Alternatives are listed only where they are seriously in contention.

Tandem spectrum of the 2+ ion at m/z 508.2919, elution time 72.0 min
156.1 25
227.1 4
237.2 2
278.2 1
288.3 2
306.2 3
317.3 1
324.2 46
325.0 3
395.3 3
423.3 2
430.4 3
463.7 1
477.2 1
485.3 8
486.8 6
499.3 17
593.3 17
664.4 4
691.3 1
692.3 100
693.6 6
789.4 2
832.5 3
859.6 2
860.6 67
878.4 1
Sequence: (tmt)-SLYVPAH, probability 0.99
Modified residues: a TMT 6/10/11-plex tag on the N-terminus; Formula: C45[13C]4H75N10[15N]O12; Calculated monoisotopic mass: 1014.5701 Da; Mass error: -0.9 ppm; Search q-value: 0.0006; From protein: phosphoglycerate mutase (2,3-diphosphoglycerate-independent) (iPGM, A0SNX3); Protein positions: 561-567
Peak identities: y1 +H = 156.1 | y2 +A = 227.1 | y3 +P = 324.2 | y4 +V = 423.3 | b1 +(tmt)-S = 317.3 | b2 +L = 430.4 | b3 +Y = 593.3 | b4 +V = 692.3 | b5 +P = 789.4 | b6 +A = 860.6 | y3-H2O = 306.2 | a4 = 664.4 | a6 = 832.5 | parent-H2O(2+) = 499.3

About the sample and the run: Source organism: Paratrimastix pyriformis. Sample details: material: cells; tmt channels: differential centrifugation subcellular fractions (LOPIT). The proteins underwent trypsin digestion. MS/MS on Orbitrap Fusion, fragmentation by CID. Fragment masses are of low resolution, good to about 0.5 m/z.